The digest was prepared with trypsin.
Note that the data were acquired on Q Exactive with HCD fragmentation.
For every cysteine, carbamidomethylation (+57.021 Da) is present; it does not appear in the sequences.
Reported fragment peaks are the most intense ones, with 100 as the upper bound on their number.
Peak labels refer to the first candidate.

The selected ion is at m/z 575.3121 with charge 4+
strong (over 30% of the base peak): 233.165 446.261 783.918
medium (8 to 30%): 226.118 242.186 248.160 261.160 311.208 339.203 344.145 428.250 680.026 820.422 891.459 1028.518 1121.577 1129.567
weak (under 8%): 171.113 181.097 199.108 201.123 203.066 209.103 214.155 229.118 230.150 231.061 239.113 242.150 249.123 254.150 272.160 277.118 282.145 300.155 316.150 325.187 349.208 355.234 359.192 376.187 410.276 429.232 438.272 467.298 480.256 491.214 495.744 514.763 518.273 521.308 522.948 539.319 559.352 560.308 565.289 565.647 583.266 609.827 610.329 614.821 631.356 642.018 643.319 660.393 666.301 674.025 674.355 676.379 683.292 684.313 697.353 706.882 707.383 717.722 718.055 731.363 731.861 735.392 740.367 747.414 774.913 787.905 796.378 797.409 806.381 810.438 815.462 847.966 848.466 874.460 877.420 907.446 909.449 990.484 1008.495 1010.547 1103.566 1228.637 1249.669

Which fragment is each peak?
y(2) at 248.160, y(3) at 349.208, y(4) at 446.261, y(6) at 660.393, y(7) at 820.422, y(8) at 891.459, y(9) at 1028.518, y(9)++ at 514.763, y(10) at 1129.567, y(10)++ at 565.289, y(11) at 1228.637, y(11)++ at 614.821, y(13)++ at 706.882, y(14)++ at 735.392, y(15)++ at 783.918, y(15)+++ at 522.948, y(16)++ at 847.966, y(16)+++ at 565.647, y(19)+++ at 680.026, y(20)+++ at 717.722, b(2) at 261.160, b(3) at 376.187, b(4) at 491.214, y(2)-H2O at 230.150, y(4)-H2O at 428.250, y(4)-NH3 at 429.232, y(15)-H2O++ at 774.913, a(2) at 233.165, internal PT-CO at 171.113, internal PT-H2O at 181.097, internal PT at 199.108, internal VT at 201.123, internal DD-CO at 203.066, internal HA at 209.103, internal PGA at 226.118, internal ID at 229.118, internal DD at 231.061, internal TH at 239.113, internal GAI at 242.150, internal IK at 242.186, internal PTT-H2O at 282.145, internal PTT at 300.155, internal PGAI at 339.203, internal IDD at 344.145, internal PGAIV at 438.272, internal PGAIVT at 539.319, y(13)++ iso1 at 707.383, y(20)+++ iso1 at 718.055, y(16)++ iso1 at 848.466

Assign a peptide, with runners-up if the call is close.
FIDDIKPGAIVTHACTIPTTK
Probability: 99%

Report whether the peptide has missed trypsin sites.
No missed cleavages.

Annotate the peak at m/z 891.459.
mz=891.459; ion=y(8); description=the last 8 residues (ACTIPTTK), charge 1+